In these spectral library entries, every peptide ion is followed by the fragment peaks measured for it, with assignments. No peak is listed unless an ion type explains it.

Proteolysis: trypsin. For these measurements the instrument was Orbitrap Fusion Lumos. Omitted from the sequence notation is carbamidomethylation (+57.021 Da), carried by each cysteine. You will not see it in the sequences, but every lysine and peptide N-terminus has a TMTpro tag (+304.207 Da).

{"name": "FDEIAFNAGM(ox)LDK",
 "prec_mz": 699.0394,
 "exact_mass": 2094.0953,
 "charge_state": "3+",
 "data": [[120.081, 445, "imm F"], [305.214, 420, "tag ion"], [405.221, 112, "y4-NH3++"], [451.320, 1000, "y1"], [452.283, 106, "b1"], [468.764, 229, "y6-H2O++"], [566.347, 786, "y2"], [567.309, 182, "b2"], [679.431, 578, "y3"], [696.352, 836, "b3"], [781.443, 152, "a4"], [809.437, 515, "b4"], [819.493, 233, "y5-CH4SO"], [880.472, 849, "b5"], [1027.537, 221, "b6"]]}
Match confidence: 99%

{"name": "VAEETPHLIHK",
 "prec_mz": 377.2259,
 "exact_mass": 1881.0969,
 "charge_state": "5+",
 "data": [[110.071, 250, "imm H"], [294.693, 408, "y2++"], [305.214, 1000, "tag ion"], [404.283, 820, "b1"], [451.319, 653, "y1"], [475.319, 124, "b2"], [476.306, 279, "y5++"], [588.378, 490, "y2"], [630.877, 86, "y8-H2O++"], [701.459, 99, "y3"]]}
Match confidence: 99%

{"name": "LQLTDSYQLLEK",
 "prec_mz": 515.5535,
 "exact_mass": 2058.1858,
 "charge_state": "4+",
 "data": [[136.075, 342, "imm Y"], [187.144, 38, "int LT-CO"], [215.138, 97, "int LT"], [242.150, 47, "int QL"], [281.680, 55, "y2-H2O++"], [286.102, 98, "int TDS-H2O"], [292.129, 107, "int YQ"], [304.114, 55, "int TDS"], [305.213, 222, "tag ion"], [379.160, 69, "int SYQ"], [390.303, 98, "a1"], [418.297, 630, "b1"], [451.318, 573, "y1"], [518.360, 65, "a2"], [546.355, 878, "b2"], [562.351, 136, "y2-H2O"], [580.360, 1000, "y2"], [642.411, 39, "b3-NH3"], [659.438, 312, "b3"], [693.446, 349, "y3"], [760.487, 93, "b4"], [806.527, 217, "y4"], [875.514, 87, "b5"], [944.536, 169, "b6-H2O"], [962.545, 212, "b6"], [1107.601, 50, "b7-H2O"], [1125.609, 67, "b7"], [1253.659, 56, "b8"]]}
Match confidence: 99%

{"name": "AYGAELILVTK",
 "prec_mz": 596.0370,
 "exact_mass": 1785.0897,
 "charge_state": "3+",
 "data": [[136.076, 133, "imm Y"], [201.123, 25, "int VT"], [243.134, 46, "int EL"], [305.214, 54, "tag ion"], [376.251, 70, "b1"], [451.319, 460, "y1"], [539.314, 45, "b2"], [552.367, 643, "y2"], [651.435, 292, "y3"], [667.373, 171, "b4"], [746.508, 21, "y4-H2O"], [764.519, 171, "y4"], [768.422, 51, "a5"], [796.415, 1000, "b5"], [881.503, 37, "a6"], [909.499, 611, "b6"], [1022.588, 105, "b7"]]}
Match confidence: 99%

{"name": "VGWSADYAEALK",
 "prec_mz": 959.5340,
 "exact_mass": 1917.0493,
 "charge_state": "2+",
 "data": [[305.215, 535, "tag ion"], [376.286, 334, "a1"], [404.282, 621, "b1"], [451.318, 1000, "y1"], [564.405, 244, "y2"], [619.387, 195, "a3"], [635.440, 294, "y3"], [647.384, 307, "b3"], [920.479, 498, "b6"], [998.587, 321, "y6"], [1083.551, 204, "b7"], [1154.582, 205, "b8"], [1354.659, 357, "b10"], [1467.742, 202, "b11"], [1514.776, 266, "y11"]]}
Match confidence: 99%